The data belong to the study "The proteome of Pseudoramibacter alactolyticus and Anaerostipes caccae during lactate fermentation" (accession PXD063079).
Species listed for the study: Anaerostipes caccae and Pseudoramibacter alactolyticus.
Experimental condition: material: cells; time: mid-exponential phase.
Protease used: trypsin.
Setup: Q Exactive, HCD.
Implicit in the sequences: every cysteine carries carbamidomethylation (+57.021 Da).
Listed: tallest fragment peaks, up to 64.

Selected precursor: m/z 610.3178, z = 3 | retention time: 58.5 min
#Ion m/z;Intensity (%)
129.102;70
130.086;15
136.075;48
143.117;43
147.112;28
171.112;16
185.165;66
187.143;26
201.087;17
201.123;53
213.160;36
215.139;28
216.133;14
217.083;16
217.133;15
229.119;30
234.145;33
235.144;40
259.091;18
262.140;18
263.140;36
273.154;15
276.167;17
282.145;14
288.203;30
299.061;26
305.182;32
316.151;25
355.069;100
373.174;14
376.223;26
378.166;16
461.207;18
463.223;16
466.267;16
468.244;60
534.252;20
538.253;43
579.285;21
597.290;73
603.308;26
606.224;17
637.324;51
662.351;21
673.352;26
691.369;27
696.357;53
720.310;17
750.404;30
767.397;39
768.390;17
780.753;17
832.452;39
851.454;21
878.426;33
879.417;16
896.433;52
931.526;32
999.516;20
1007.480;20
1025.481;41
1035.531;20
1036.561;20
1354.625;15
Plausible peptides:
1. IVYVDTLEEAVEYASK, probability 0.90
Calculated mass: 1827.9142 Da
Backbone bonds with an ion: 13 of 15
From protein: UDP-N-acetylmuramoylalanine--D-glutamate ligase (murD, B0M8Y6)
Protein positions: 413-428
Taxon: Anaerostipes caccae
Annotation: [(129.102, "y1-H2O+"), (130.086, "y1-NH3+"), (136.075, "imm. Y"), (143.117, "internal AV-CO"), (147.112, "y1+"), (171.112, "internal AV"), (185.165, "a2+"), (187.143, "internal TL-CO"), (201.087, "internal EA"), (201.123, "internal VE-CO"), (213.160, "b2+"), (215.139, "internal TL"), (216.133, "y2-H2O+"), (217.083, "internal DT"), (229.119, "internal VE"), (234.145, "y2+"), (235.144, "internal VY-CO"), (259.091, "internal EE"), (263.140, "internal VY"), (305.182, "y3+"), (316.151, "internal VDT"), (376.223, "b3+"), (378.166, "internal YVD"), (468.244, "y4+"), (579.285, "y5-H2O+"), (597.290, "y5+"), (673.352, "b6-H2O+"), (691.369, "b6+"), (696.357, "y6+"), (767.397, "y7+"), (878.426, "y8-H2O+"), (879.417, "y8-NH3+"), (896.433, "y8+"), (1007.480, "y9-H2O+"), (1025.481, "y9+"), (1354.625, "y12+")]